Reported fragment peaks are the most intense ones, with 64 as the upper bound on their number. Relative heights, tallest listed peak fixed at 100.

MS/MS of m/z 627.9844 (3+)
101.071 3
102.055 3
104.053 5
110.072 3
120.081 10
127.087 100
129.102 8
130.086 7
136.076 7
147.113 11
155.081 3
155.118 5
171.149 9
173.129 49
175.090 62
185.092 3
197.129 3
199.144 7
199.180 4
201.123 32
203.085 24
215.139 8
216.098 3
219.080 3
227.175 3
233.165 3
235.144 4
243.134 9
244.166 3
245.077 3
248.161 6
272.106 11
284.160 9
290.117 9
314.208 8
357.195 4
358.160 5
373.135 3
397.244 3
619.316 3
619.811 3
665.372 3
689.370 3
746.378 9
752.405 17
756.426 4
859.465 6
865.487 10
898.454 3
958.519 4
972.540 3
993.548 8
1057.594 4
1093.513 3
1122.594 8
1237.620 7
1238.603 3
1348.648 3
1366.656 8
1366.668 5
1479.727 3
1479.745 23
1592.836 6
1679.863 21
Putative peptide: AMSILEDEQLSNRFTK, almost certain
Mass error: +0.6 ppm; Matched intensity: 65%; Cleavages seen: 12 of 15; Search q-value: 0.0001; Protein: N-acetyl-alpha-D-glucosaminyl L-malate synthase (bshA, P42982); Protein's organism: Bacillus subtilis; Residues the ladder does not order: A1-M2, N12-F14
Peak identities:
mz,ion
147.11,y1+
248.16,y2+
665.37,y5+
752.41,y6+
865.49,y7+
993.55,y8+
1122.59,y9+
1237.62,y10+
619.32,y10++
1366.66,y11+
1479.75,y12+
1592.84,y13+
1679.86,y14+
203.09,b2+
290.12,b3+
129.10,y1-H2O+
130.09,y1-NH3+
1348.65,y11-H2O+
272.11,b3-H2O+
175.09,a2+
173.13,int SI-CO
199.18,int IL-CO
201.12,int SI
215.14,int LE-CO
219.08,int MS
227.18,int IL
243.13,int LE
245.08,int ED
314.21,int SIL
358.16,int LED
373.14,int DEQ
101.07,immonium Q
102.06,immonium E
104.05,immonium M
120.08,immonium F

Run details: The sample comes from Bacillus subtilis subsp. subtilis str. 168. Recorded for this sample: strain: 168. The protease here was trypsin. Instrument for these spectra: Q Exactive.